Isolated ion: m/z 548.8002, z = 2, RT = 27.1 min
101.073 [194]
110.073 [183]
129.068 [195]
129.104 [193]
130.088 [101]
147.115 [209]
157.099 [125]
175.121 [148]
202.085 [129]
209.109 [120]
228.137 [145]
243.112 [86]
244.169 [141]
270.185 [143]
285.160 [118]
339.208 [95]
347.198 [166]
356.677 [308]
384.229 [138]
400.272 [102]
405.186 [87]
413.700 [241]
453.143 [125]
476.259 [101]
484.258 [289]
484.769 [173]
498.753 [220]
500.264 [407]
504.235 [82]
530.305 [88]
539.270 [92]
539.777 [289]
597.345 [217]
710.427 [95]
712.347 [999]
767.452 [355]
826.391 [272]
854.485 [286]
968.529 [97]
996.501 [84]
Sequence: GANSGLIHAEK
Est. probability: 0.99
Chemical formula: C46H77N15O16
Calculated monoisotopic mass: 1095.5673 Da
Mass error: +16.9 ppm
Share of listed intensity explained: 44%
Cleavages seen: 8 of 10
Neutral mass: 1095.586 Da
Peak identities:
a2: 101.073
H immonium: 110.073
b2: 129.068
y1-H2O: 129.104
y1-NH3: 130.088
y1: 147.115
int NS: 202.085
int HA: 209.109
b3: 243.112
y3: 347.198
y7^2: 384.229
y9-NH3^2: 476.259
y4: 484.258
y9^2: 484.769
y5: 597.345
y6: 710.427
y7: 767.452
y8: 854.485
y9: 968.529

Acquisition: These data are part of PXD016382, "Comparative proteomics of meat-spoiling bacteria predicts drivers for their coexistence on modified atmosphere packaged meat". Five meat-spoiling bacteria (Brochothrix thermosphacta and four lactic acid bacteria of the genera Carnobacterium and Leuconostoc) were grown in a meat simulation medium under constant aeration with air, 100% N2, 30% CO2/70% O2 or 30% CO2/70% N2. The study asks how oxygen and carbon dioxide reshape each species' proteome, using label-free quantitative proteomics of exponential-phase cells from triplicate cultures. Protein cleavage by trypsin. Run on Q Exactive HF-X, fragmented with HCD.